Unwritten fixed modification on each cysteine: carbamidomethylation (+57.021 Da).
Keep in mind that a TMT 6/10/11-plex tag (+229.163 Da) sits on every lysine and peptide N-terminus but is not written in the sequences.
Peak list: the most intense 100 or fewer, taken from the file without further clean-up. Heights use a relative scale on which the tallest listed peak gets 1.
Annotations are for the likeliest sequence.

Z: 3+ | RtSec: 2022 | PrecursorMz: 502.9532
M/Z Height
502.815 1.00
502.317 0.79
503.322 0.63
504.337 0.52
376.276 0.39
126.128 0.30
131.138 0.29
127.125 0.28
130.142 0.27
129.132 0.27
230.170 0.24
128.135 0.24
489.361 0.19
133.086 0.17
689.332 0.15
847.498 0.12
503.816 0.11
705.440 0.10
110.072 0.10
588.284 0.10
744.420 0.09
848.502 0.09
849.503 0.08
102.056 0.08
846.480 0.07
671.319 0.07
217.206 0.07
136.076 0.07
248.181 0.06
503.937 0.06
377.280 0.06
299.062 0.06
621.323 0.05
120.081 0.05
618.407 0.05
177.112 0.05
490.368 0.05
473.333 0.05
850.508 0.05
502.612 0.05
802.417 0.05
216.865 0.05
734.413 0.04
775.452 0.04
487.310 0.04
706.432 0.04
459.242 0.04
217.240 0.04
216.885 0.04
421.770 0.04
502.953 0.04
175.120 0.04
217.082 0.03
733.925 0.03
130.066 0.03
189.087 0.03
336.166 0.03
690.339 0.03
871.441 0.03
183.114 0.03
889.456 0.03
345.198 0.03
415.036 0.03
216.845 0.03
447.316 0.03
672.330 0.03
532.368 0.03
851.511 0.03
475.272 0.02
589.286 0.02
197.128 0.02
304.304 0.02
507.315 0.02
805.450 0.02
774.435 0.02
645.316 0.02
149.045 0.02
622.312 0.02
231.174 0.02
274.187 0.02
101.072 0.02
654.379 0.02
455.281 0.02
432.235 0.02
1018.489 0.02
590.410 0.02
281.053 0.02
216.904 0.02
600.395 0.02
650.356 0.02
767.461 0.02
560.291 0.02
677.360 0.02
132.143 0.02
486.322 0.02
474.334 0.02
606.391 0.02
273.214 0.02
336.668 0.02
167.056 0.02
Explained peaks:
mz,ion
102.06,E immonium
126.13,tag reporter
127.13,tag reporter
128.14,tag reporter
129.13,tag reporter
130.14,tag reporter
131.14,tag reporter
132.14,tag reporter M+1
230.17,whole tag
231.17,whole tag M+1
345.20,b(1)
376.28,y(1)
377.28,y(1) M+1
459.24,b(2)
489.36,y(2)
490.37,y(2) M+1
502.95,precursor(3+)
560.29,a(3)
588.28,b(3)
589.29,b(3) M+1
600.40,y(3)-H2O
618.41,y(3)
671.32,b(4)-H2O
689.33,b(4)
690.34,b(4) M+1
705.44,y(4)
802.42,b(5)
871.44,b(6)-H2O
889.46,b(6)
1018.49,b(7)
Peptide: DNETLSELK
How sure: 99%
Mods: only the fixed ones; Elemental formula: C59[13C]8H113N13[15N]2O23; Theoretical neutral mass: 1505.8343 Da; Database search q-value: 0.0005; Species: Rattus norvegicus; Stretches of unproven order: none

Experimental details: Material from Rattus norvegicus was analysed. Experimental condition: material: adenohypophysis; multiplexed conditions: negative control and GnRH (gonadorelin) treated. Peptides were produced with trypsin as the protease. The mass spectrometer used was Q Exactive HF, with HCD as the fragmentation method.